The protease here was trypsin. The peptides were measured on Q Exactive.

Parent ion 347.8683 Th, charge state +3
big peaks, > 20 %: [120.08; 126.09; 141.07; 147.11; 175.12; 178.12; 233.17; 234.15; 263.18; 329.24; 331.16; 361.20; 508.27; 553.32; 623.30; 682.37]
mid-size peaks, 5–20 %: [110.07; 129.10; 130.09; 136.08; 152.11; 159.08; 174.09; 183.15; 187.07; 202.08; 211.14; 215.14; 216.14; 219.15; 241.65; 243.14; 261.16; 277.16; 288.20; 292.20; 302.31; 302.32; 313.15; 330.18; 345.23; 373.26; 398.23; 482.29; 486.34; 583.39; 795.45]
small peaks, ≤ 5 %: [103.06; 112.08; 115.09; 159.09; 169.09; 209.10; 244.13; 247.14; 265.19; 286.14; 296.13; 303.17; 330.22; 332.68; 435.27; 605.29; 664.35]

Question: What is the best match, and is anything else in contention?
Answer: VFLEAHGIR
Estimated probability: 99%

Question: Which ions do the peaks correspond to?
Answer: [(175.12, "y1"), (288.20, "y2"), (345.23, "y3"), (482.29, "y4"), (241.65, "y4++"), (553.32, "y5"), (277.16, "y5++"), (682.37, "y6"), (795.45, "y7"), (398.23, "y7++"), (247.14, "b2"), (664.35, "y6-H2O"), (332.68, "y6-H2O++"), (219.15, "a2"), (110.07, "Imm-H"), (120.08, "Imm-F")]

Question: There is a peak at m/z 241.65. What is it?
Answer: The peak at m/z 241.65 is assigned to y4++, which represents the last 4 residues (HGIR), charge 2+.

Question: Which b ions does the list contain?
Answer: b2.

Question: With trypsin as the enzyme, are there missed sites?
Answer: No missed cleavages.

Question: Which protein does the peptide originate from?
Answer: Carboxypeptidase A1 (CPA1, P00730), residues 77 to 85.